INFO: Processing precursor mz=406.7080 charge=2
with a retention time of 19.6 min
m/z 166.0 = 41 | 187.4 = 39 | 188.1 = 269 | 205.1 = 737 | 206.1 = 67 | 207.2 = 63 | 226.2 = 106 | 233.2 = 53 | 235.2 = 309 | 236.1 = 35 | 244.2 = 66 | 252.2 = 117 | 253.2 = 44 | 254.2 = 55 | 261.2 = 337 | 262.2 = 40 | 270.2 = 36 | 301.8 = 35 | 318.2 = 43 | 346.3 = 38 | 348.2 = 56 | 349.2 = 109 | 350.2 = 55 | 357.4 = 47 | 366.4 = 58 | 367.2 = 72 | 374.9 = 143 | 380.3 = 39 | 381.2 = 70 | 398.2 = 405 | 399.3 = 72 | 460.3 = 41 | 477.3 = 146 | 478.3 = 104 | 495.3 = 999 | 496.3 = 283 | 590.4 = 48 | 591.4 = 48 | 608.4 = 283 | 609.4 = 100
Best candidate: GM(+15.99)IPHNK, 99%
Modified residues: oxidation on M2
Monoisotopic mass: 811.4011 Da
Neutral mass: 811.401 Da
Order not fixed by the main ion series: G1-M2, P4-H5, N6-K7
Assignments:
495.3 y4
205.1 b2
261.2 y2
496.3 y4 13C
608.4 y5
188.1 b2-NH3
477.3 y4-H2O
609.4 y5 13C
381.2 y3-NH3
244.2 y2-NH3
590.4 y5-H2O
318.2 b3
380.3 y3-H2O

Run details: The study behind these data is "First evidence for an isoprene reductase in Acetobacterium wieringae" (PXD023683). The digesting enzyme was trypsin. Note that the data were acquired on Orbitrap Fusion Lumos with HCD fragmentation. MS2 resolution: low (0.5 m/z tolerance).